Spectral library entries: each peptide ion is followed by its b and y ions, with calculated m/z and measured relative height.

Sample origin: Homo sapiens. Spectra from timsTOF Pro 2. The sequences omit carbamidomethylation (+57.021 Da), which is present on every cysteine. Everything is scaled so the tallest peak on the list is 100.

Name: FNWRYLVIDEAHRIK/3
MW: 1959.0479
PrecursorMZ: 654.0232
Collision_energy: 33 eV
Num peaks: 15
377.2219 32 y6++
416.2980 69 y3
540.8116 79 y9++
604.2990 53 b4
624.3940 51 y5
753.4366 16 y6
772.8859 100 b12++
850.9364 90 b13++
868.4636 8 y7
880.4464 36 b6
906.9970 61 y14++
907.4785 77 b14++
979.5148 62 b7
981.5476 35 y8
1092.5989 58 b8

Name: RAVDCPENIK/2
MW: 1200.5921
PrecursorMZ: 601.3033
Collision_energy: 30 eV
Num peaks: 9
442.2408 100 b4
600.3351 51 y5
602.2715 36 b5
760.3658 30 y6
828.3669 34 b7
875.3928 6 y7
942.4098 51 b8
1045.4983 21 y9
1055.4939 26 b9

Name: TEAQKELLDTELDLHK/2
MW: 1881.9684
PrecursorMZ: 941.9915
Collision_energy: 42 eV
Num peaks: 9
397.2558 59 y3
558.2882 100 b5
687.3308 50 b6
855.4570 99 y7
913.4989 20 b8
970.4840 65 y8
1083.5681 19 y9
1196.6521 92 y10
1486.7272 39 b13